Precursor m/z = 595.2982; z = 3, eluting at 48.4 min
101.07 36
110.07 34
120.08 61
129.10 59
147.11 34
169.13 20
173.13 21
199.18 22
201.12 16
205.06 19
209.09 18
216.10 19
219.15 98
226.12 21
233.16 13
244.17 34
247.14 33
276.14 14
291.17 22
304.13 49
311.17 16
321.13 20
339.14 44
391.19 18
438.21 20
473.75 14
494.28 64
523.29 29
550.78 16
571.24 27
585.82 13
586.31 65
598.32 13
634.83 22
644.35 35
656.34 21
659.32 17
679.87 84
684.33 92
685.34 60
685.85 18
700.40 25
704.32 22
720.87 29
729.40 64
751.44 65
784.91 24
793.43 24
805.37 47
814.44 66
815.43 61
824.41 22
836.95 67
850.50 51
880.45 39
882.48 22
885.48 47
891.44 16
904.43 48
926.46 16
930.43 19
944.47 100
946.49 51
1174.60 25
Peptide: RPDDSLPVVTNEQGEK
How sure: very likely, 90%
Other candidates: none close
Calculated monoisotopic mass: 1782.8748 Da | Mass error: -1.1 ppm | Share of listed intensity explained: 20% | Cleavages seen: 7 of 15 | Observed mass: 1782.873 Da
Fragment annotation:
101.07 → imm Q
129.10 → y1-H2O
147.11 → y1
391.19 → b7++
550.78 → y10++
571.24 → b5
598.32 → y11-H2O++
656.34 → a6
684.33 → b6
704.32 → y6
805.37 → y7
880.45 → b8
904.43 → y8
Probable second peptide in the scan: SNHVTLFVGSK, charge 2, m/z 594.82; its peaks: y3 291.17, b3 339.14, b4 438.21, y7 751.44, y8 850.50

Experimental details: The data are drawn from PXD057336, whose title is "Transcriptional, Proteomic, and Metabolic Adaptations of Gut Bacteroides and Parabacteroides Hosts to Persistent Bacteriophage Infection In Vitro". Digested with trypsin. The fragmentation method was HCD, and the measurements were made on Orbitrap Exploris 480.